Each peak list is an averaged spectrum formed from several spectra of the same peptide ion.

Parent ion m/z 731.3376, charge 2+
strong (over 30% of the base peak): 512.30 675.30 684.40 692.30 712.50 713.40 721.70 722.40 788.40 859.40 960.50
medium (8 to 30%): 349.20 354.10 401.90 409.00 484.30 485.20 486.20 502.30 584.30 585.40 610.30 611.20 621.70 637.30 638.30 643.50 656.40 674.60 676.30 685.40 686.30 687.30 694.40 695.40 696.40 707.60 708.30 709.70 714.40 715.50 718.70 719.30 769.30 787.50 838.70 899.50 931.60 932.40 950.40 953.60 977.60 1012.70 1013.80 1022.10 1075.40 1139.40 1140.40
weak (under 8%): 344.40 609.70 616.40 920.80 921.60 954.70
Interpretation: LGSEDTAIYYCAR (almost certain)
Modified residues: none
Formula: C63H96N16O22S
Calculated monoisotopic mass: 1460.6606 Da
Order not fixed by the main ion series: L1-E4, C11-R13
Ions assigned:
ion	m/z
y3	349.20
b5-H2O	484.30
b5	502.30
y4	512.30
b7-H2O	656.40
y5	675.30
y5 M+1	676.30
p-H2O 2+	722.40
b8	787.50
y6	788.40
y7	859.40
b9-H2O	932.40
b9	950.40
y8	960.50
y9	1075.40

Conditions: The sample originates from Rattus norvegicus. Fragmented using CID. Fragment masses are of low resolution, good to about 0.5 m/z.